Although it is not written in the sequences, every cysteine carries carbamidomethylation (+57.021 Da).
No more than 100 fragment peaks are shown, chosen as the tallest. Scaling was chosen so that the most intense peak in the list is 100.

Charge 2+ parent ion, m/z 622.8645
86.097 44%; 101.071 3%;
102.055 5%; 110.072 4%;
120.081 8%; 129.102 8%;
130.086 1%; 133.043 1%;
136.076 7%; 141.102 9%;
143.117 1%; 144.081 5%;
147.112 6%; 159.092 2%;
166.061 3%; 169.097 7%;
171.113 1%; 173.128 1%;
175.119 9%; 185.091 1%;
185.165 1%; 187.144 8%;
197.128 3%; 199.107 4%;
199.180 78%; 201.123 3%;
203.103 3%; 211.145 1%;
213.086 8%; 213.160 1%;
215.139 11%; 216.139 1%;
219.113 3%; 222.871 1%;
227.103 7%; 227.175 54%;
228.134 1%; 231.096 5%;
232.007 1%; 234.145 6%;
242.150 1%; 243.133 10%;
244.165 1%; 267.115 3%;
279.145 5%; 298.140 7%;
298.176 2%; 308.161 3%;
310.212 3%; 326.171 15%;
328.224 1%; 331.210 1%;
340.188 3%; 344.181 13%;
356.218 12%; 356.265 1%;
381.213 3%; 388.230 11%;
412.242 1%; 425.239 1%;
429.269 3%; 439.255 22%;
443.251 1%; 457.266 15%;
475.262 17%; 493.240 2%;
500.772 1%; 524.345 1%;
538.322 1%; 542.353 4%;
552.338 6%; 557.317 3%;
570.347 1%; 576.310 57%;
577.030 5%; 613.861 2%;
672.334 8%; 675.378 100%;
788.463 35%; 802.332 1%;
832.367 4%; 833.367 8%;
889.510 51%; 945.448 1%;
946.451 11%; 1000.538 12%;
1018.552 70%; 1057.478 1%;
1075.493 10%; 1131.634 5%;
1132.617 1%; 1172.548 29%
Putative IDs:
1. LLETIVTSGGVR - very strong
Mass error: +0.7 ppm
Explained intensity: 77%
Cleavages seen: 10 of 11
Residues the ladder does not order: G10-V11
Fragment matches:
ion	m/z
imm. L/I	86.10
imm. E	102.06
int VT-CO	173.13
y_1	175.12
int IV-CO	185.17
int TI-CO	187.14
int TI-H2O	197.13
a_2	199.18
int VT	201.12
int ET-CO	203.10
int ET-H2O	213.09
int IV	213.16
int TI	215.14
b_2	227.18
int ET	231.10
int LE	243.13
int LET-H2O	326.17
a_3	328.22
y_3	331.21
int LET	344.18
b_3	356.22
y_4	388.23
a_4	429.27
b_4-H2O	439.26
int ETIV	443.25
b_4	457.27
y_5	475.26
y_10-H2O^2	500.77
a_5	542.35
b_5-H2O	552.34
y_11-H2O^2	557.32
b_5	570.35
y_6	576.31
p-H2O^2	613.86
y_7	675.38
y_8	788.46
y_9	889.51
y_10-H2O	1000.54
y_10	1018.55
y_11	1131.63

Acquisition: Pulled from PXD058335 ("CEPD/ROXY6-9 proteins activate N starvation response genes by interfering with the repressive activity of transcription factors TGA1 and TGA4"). Species: Arabidopsis thaliana. Experimental condition: strain: Col-0; material: root; treatment: biotin 150 µM, 1 h; extract: streptavidin pull-down of biotinylated proteins. Proteolysis was carried out with trypsin. Mass spectrometer: Q Exactive HF. These are deconvoluted peaks, so an ion of higher charge, the precursor included, can appear at its 1+ m/z.